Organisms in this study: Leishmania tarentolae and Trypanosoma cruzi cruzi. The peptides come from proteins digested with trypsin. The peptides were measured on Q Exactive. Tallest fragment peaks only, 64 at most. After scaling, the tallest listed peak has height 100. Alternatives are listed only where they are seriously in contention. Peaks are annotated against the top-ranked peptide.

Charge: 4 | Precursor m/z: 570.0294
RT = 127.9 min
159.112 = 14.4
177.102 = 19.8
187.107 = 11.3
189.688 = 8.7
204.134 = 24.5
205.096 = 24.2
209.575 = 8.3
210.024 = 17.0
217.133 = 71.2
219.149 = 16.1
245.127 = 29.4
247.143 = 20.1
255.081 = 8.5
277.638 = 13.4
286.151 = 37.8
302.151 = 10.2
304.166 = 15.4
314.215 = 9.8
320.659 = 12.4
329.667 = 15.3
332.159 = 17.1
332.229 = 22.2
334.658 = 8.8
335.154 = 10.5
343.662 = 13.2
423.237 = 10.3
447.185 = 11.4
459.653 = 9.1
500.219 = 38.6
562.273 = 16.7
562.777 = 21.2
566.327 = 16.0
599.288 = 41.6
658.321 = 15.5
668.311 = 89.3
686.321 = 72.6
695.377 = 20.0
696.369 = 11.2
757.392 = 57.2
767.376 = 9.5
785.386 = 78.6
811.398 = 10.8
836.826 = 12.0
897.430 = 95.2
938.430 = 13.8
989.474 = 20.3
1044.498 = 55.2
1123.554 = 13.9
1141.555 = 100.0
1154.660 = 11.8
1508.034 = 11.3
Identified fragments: y2 = 204.134, y3 = 332.229, y5 = 566.327, y6 = 695.377, y8 = 897.430, y9 = 1044.498, y10 = 1141.555, b5 = 500.219, b6 = 599.288, b7 = 686.321, b7++ = 343.662, b8 = 785.386, b10 = 989.474, y2-NH3 = 187.107, y10-H2O++ = 562.273, b7-H2O = 668.311, b7-H2O++ = 334.658, b7-NH3++ = 335.154, b8-H2O = 767.376, a7 = 658.321, a8 = 757.392, int FG-CO = 177.102, int FG = 205.096, int FP-CO = 217.133, int VF-CO = 219.149, int FP = 245.127, int VF = 247.143, int GFP = 302.151, int VFG = 304.166, int PFS = 332.159, int PFSD = 447.185, y10-H2O++ iso1 = 562.777
Candidate: DGRGNVSVFGFPFSDESFKGK
Certainty: 0.99
Chemical formula: C103H149N27O32 | Mass error: +1.0 ppm | Share of listed intensity explained: 81% | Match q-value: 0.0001 | Measured neutral mass: 2276.088 Da | Order not shown by the fragments: D1-N5, F9-G10, S14-D15, S17-F18, G20-K21